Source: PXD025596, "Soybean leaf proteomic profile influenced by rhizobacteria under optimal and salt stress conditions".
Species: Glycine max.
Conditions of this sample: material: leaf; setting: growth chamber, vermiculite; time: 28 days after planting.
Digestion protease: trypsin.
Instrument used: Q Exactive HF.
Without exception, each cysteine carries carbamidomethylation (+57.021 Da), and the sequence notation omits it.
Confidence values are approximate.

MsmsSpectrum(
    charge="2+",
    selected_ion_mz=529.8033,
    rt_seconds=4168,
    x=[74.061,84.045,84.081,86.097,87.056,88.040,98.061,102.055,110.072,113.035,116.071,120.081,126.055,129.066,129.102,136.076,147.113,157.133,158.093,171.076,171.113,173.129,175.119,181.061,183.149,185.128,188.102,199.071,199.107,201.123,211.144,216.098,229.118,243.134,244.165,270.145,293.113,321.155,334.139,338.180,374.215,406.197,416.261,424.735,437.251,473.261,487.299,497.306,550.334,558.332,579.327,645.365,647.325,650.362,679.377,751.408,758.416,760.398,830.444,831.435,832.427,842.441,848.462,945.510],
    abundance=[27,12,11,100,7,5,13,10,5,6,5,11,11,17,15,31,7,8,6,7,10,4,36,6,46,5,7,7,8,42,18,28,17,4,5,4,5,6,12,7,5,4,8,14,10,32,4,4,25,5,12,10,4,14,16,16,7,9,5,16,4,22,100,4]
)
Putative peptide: LPPTAYGALR
Confidence: very high, 99%
Formula: C49H79N13O13
Theoretical neutral mass: 1057.5920 Da
Precursor error: +0.0 ppm
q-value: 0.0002
Measured neutral mass: 1057.592 Da
Order not fixed by the main ion series: G7-L9
Interpreted peaks: T immonium 74.061, L/I immonium 86.097, int. GA 129.066, Y immonium 136.076, int. AL-CO 157.133, y1-NH3+ 158.093, int. PT-CO 171.113, y1+ 175.119, a2+ 183.149, int. AL 185.128, int. PT 199.107, b2+ 211.144, int. PTA 270.145, y4+ 416.261, y8++ 424.735, y9++ 473.261, y5+ 579.327, y6+ 650.362, y7+ 751.408, y8-H2O+ 830.444, y8-NH3+ 831.435, y8+ 848.462, y9+ 945.510